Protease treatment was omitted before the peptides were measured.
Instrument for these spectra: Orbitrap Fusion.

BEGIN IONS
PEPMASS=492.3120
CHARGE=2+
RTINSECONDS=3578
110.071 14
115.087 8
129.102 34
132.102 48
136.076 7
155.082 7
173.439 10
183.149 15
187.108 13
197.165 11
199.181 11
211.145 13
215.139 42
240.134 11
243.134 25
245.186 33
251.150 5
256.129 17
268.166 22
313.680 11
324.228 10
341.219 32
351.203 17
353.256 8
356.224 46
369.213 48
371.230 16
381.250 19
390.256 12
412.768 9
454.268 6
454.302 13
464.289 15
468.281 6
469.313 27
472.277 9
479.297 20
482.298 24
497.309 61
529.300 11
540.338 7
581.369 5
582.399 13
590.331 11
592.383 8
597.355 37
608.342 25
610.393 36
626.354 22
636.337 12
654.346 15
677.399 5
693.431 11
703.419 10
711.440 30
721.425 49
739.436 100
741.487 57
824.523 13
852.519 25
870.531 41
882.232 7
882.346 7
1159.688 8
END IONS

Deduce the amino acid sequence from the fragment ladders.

Precursor m/z 492.3120 at 2+ works out to 982.609 Da neutral mass.

In the y series, reading runs from the C-terminus and begins at water plus a proton (19.018):
y1 132.102: +113.084 = L/I
y2 245.186: +113.084 = L/I
y ion 741.487: +496.301 = a stretch of undetermined residues
y ion 870.531: +129.044 = E
Intact peptide (MH+) less the final y ion: 113.09 = L/I

Series: b; read from: N-terminus; start: a proton (1.007):
b2 243.134: +242.127 = a gap (could be E + L/I, or K + N, in either order)
b3 371.230: +128.096 = K
b4 472.277: +101.047 = T
b5 529.300: +57.023 = G
b6 626.354: +97.054 = P
b7 739.436: +113.082 = L/I
b8 852.519: +113.083 = L/I
(MH+ - H2O) less the final b ion: 113.09 = L/I

Sequence matched: IEKTGPLLI (theoretical mass 982.606 Da). The steps do not tell L from I, so the letters chosen there are not shown by the ladders.

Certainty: very strong
Ion assignments: 739.436 (b7), 741.487 (y7), 721.425 (b7-H2O), 132.102 (y1), 369.213 (TGPL internal), 215.139 (a2), 870.531 (y8), 245.186 (y2), 711.440 (a7), 852.519 (b8), 243.134 (b2), 608.342 (b6-H2O), 268.166 (GPL internal), 626.354 (b6), 381.250 (GPLL internal), 256.129 (TGP internal), 371.230 (b3), 824.523 (a8), 529.300 (b5), 313.680 (b6++), 324.228 (PLL internal), 472.277 (b4), 454.268 (b4-H2O)